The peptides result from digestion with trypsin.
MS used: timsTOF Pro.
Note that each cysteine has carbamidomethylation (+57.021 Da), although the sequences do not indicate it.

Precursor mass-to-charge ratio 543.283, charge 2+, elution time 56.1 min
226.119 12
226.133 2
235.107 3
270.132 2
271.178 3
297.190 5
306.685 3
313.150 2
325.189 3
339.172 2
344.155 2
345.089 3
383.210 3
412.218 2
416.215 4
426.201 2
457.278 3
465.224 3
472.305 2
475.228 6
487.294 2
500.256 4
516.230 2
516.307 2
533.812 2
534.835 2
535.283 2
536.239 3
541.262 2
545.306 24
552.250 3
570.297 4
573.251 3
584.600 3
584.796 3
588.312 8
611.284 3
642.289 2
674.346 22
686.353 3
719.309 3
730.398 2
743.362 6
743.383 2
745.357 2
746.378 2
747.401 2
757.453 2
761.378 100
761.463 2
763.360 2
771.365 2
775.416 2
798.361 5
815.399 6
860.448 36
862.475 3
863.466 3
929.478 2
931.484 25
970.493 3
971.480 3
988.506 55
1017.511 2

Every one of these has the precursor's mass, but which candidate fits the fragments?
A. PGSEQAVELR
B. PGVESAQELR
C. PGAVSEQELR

Choice C (PGAVSEQELR). A count of matched b and y ions gives 4 for A, 5 for B and 11 for C.

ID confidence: firm
Identified fragments:
226.119: b3
271.178: y2-NH3
297.190: a4
325.189: b4
412.218: b5
541.262: b6
545.306: y4
674.346: y5
743.362: y6-H2O
761.378: y6
798.361: b8
860.448: y7
931.484: y8
970.493: y9-H2O
971.480: y9-NH3
988.506: y9